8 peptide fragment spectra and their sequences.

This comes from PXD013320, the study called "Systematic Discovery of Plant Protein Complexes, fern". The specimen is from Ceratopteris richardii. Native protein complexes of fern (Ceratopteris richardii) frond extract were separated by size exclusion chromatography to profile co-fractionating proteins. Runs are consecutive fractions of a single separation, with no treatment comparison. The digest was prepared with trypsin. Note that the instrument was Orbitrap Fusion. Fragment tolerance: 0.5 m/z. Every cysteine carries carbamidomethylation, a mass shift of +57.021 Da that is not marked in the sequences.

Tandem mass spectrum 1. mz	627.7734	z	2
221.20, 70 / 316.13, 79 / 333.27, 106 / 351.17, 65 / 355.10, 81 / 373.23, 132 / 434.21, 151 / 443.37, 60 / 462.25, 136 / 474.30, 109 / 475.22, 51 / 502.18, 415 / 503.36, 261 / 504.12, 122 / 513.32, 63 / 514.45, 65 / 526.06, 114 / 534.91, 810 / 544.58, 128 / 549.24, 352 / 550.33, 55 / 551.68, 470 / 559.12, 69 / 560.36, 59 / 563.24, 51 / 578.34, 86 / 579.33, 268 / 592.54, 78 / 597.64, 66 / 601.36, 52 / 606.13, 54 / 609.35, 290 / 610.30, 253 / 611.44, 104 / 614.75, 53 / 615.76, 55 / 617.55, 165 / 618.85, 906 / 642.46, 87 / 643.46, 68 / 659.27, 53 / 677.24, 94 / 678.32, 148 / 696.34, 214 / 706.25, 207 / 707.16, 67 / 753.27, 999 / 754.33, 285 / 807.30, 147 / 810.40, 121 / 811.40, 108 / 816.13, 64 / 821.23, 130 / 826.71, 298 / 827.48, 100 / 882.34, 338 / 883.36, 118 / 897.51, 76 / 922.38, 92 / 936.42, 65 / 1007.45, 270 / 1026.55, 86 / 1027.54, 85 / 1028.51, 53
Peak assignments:
333.27: y3
434.21: y4
549.24: y5
696.34: y6
753.27: y7
882.34: y8
534.91: y9++
373.23: b3
502.18: b4
559.12: b5
706.25: b6
821.23: b7
922.38: b8
316.13: y3-NH3
678.32: y6-H2O
355.10: b3-H2O
618.85: parent-H2O++
550.33: y5 M+1
707.16: b6 M+1
754.33: y7 M+1
883.36: y8 M+1
Best candidate: ADWEGFDTGTR
Match probability: 99%

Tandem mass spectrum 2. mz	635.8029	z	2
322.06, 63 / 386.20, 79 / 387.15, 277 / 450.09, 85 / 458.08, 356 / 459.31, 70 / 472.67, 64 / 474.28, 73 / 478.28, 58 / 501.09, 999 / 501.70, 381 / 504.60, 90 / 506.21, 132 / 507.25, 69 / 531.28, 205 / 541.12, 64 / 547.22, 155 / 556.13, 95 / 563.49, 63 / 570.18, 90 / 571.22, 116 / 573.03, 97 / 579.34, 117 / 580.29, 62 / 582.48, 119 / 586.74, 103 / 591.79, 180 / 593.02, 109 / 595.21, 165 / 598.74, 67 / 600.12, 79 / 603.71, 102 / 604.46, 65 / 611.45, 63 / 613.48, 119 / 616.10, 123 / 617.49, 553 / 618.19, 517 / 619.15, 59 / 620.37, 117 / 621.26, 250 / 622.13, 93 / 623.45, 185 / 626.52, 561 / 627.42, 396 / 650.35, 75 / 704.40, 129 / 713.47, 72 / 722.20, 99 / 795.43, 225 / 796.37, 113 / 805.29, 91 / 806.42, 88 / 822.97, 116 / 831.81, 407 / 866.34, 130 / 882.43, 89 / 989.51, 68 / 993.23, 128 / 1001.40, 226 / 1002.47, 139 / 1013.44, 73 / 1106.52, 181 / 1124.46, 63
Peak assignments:
474.28: y4
531.28: y5
795.43: y7
866.34: y8
1013.44: y9
571.22: y10++
387.15: b3-H2O
458.08: b4-H2O
621.26: b5-H2O
722.20: b6-H2O
993.23: b9-H2O
1106.52: b10-H2O
626.52: parent-H2O++
622.13: b5-H2O M+1
796.37: y7 M+1
Best candidate: EQM(ox)AYTGDVIK
Match probability: 99%

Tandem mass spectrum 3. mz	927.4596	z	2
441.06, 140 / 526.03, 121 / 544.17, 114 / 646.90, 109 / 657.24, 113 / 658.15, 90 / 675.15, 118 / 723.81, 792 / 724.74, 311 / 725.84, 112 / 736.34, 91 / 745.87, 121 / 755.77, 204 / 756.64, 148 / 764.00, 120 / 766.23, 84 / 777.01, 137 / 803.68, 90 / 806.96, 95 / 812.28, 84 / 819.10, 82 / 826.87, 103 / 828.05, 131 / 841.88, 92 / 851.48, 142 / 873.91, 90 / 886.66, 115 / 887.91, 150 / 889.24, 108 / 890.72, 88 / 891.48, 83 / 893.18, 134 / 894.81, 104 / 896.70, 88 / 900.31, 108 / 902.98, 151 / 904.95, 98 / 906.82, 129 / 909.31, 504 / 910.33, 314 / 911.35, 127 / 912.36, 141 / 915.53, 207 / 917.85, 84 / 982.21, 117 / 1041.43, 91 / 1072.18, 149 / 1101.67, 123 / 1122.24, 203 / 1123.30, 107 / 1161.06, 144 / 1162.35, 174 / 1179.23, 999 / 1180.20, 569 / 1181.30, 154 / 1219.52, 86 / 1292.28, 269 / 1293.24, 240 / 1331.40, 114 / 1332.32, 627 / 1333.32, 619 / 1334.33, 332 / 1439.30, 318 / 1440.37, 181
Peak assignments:
893.18: y8
1122.24: y10
1179.23: y11
1292.28: y12
1439.30: y13
675.15: b6
544.17: b5-H2O
657.24: b6-H2O
1123.30: y10 M+1
1180.20: y11 M+1
1293.24: y12 M+1
1440.37: y13 M+1
Best candidate: SLTIFIGDNQESTEATK
Match probability: 90%

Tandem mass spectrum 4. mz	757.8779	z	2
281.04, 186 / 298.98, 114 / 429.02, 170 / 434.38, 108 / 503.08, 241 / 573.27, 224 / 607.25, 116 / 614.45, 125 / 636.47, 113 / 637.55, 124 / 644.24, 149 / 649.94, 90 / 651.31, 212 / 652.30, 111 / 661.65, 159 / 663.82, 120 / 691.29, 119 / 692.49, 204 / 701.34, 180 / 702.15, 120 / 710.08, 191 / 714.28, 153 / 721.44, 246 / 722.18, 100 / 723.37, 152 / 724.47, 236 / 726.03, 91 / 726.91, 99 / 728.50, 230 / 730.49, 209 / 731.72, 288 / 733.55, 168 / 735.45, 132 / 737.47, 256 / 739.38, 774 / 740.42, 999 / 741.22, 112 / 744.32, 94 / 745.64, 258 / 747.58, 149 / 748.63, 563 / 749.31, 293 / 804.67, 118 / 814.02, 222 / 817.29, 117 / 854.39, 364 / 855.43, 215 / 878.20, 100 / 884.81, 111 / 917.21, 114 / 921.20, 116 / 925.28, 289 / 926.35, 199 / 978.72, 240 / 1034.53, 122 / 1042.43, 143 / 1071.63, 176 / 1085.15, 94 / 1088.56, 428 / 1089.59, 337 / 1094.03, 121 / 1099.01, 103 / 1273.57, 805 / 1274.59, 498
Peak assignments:
434.38: y4
691.29: y6
854.39: y7
925.28: y8
1088.56: y9
1273.57: y11
637.55: y11++
701.34: y12++
298.98: b3
281.04: b3-H2O
573.27: b5-NH3
644.24: b6-NH3
748.63: parent-H2O++
855.43: y7 M+1
926.35: y8 M+1
1089.59: y9 M+1
1274.59: y11 M+1
Best candidate: LQGQYAYQESLSK
Match probability: 99%

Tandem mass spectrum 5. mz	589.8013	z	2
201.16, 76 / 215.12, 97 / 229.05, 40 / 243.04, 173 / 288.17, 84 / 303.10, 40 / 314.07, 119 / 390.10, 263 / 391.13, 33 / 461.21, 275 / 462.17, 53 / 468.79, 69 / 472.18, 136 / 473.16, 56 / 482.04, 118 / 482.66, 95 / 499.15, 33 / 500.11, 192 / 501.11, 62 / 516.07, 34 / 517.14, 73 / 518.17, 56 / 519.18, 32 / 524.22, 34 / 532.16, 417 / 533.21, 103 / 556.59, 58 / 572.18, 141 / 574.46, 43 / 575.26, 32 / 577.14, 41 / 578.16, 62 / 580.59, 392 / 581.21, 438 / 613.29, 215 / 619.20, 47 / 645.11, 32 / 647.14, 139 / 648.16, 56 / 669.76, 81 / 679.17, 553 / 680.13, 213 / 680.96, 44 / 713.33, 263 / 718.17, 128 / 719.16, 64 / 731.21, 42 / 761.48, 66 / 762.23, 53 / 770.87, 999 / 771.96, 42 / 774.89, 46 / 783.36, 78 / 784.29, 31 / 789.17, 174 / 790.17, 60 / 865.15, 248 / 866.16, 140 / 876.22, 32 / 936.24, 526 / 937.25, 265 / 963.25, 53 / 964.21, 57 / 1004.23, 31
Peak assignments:
303.10: y2
390.10: y3
461.21: y4
532.16: y5
679.17: y6
865.15: y7
936.24: y8
468.79: y8++
243.04: b2
314.07: b3
500.11: b4
647.14: b5
718.17: b6
789.17: b7
876.22: b8
1004.23: b9
482.04: b4-H2O
215.12: a2
472.18: a4
619.20: a5
580.59: parent-H2O++
391.13: y3 M+1
462.17: y4 M+1
501.11: b4 M+1
533.21: y5 M+1
648.16: b5 M+1
680.13: y6 M+1
719.16: b6 M+1
790.17: b7 M+1
866.16: y7 M+1
937.25: y8 M+1
Best candidate: LEAWFAASQR
Match probability: 99%

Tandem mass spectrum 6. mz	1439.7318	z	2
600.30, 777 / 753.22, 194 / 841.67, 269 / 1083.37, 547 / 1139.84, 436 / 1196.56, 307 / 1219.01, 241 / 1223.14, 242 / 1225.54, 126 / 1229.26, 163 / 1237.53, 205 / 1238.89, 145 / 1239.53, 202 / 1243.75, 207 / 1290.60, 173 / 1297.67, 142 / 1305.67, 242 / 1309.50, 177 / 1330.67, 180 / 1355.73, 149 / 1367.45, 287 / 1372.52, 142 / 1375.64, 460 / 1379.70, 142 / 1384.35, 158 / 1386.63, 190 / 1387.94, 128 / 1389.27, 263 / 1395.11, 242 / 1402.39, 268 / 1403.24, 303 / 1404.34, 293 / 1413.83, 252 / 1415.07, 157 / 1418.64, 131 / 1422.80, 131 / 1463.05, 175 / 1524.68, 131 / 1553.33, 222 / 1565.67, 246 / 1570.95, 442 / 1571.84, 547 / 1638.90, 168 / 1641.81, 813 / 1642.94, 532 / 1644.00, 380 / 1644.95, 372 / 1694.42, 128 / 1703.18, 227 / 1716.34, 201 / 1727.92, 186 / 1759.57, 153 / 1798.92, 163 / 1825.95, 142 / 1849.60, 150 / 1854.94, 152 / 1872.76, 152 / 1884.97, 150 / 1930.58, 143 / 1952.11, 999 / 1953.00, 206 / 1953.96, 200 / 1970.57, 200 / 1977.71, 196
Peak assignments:
600.30: y5
841.67: y8
1239.53: y12
1386.63: y13
1570.95: y15
1641.81: y16
1854.94: y18
1952.11: y19
1139.84: y22++
1196.56: y23++
1237.53: b12
1825.95: b18
1290.60: b13-H2O
1642.94: y16 M+1
1953.00: y19 M+1
Best candidate: SIDDGLNPDPNVAPSFADVLAGIPSLQR
Match probability: 90%

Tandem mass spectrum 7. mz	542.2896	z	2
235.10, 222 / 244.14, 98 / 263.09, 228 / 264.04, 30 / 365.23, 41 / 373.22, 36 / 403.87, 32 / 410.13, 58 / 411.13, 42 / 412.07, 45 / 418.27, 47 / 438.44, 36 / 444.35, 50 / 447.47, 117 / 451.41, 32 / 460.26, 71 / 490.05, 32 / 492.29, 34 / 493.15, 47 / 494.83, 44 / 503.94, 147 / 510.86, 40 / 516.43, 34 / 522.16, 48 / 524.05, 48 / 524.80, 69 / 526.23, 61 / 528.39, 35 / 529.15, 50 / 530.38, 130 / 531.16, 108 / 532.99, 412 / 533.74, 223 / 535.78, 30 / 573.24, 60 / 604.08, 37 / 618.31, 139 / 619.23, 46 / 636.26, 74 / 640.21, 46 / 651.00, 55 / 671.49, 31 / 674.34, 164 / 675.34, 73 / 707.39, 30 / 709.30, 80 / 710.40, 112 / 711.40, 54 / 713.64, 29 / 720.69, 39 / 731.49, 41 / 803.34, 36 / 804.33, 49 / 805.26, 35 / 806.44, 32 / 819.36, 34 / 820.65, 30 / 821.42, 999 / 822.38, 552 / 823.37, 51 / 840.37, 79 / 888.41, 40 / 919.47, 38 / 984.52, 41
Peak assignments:
244.14: y2
573.24: y5
674.34: y6
821.42: y7
984.52: y8
263.09: b2
410.13: b3
640.21: b5
840.37: b7
803.34: y7-H2O
804.33: y7-NH3
709.30: b6-H2O
919.47: b8-H2O
235.10: a2
532.99: parent-H2O++
675.34: y6 M+1
822.38: y7 M+1
Best candidate: VYFTESIPK
Match probability: 99%

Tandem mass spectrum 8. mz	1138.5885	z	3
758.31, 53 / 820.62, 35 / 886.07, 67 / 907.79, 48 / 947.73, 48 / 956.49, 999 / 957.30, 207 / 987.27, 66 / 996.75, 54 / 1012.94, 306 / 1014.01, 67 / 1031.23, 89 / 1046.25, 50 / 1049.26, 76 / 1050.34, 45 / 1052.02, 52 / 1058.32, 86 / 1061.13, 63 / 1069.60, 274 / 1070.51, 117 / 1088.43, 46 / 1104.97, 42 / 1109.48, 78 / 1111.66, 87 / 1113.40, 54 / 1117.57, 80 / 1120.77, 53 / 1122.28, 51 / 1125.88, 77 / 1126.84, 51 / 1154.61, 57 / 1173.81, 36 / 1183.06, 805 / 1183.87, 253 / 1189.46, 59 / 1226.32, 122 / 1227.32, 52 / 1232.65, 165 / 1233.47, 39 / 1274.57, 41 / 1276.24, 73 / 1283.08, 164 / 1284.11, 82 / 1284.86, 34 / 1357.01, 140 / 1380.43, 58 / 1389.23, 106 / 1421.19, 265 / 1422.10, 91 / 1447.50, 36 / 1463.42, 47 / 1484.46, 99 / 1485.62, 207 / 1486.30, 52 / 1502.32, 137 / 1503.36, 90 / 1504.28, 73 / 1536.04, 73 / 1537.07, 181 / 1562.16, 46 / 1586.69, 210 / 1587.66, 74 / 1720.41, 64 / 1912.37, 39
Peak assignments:
1226.32: y13
820.62: y17++
907.79: y19++
956.49: y20++
1012.94: y21++
1069.60: y22++
1125.88: y23++
1154.61: y24++
1183.06: y25++
1232.65: y26++
1283.08: y27++
1357.01: y28++
1421.19: y29++
1485.62: y30++
1536.04: y31++
1586.69: y32++
1049.26: b9
1276.24: b12
1389.23: b13
1502.32: b14
1031.23: b9-H2O
1484.46: b14-H2O
1050.34: b9 M+1
1227.32: y13 M+1
1503.36: b14 M+1
Best candidate: IQTTEEM(ox)TVGGILLPSSAQSKPQGGEVVAVGEGK
Match probability: 99%